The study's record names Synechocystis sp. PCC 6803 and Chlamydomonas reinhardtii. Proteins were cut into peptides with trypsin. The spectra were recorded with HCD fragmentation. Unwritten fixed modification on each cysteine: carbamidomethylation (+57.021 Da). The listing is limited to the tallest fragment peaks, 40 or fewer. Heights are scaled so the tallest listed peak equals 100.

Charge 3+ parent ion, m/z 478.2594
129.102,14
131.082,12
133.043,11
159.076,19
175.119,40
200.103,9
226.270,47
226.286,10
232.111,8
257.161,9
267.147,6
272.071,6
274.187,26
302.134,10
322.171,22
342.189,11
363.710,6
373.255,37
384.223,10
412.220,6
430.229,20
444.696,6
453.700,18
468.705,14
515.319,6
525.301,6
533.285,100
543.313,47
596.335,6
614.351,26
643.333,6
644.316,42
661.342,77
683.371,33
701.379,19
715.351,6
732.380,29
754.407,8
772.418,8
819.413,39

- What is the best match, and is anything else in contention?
  - KSVDLASAQCVVR: 99%

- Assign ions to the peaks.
  131.082 = AS-28 internal, 133.043 = Imm-C(cam), 159.076 = AS internal, 175.119 = y1, 200.103 = AQ internal, 257.161 = y2-17, 267.147 = y4^2, 274.187 = y2, 302.134 = SVD internal, 342.189 = b7-18^2, 373.255 = y3, 412.220 = b4-18, 430.229 = b4, 515.319 = a5, 525.301 = b5-18, 533.285 = y4, 543.313 = b5, 596.335 = b6-18, 614.351 = b6, 644.316 = y5-17, 661.342 = y5, 683.371 = b7-18, 701.379 = b7, 715.351 = y6-17, 732.380 = y6, 754.407 = b8-18, 772.418 = b8, 819.413 = y7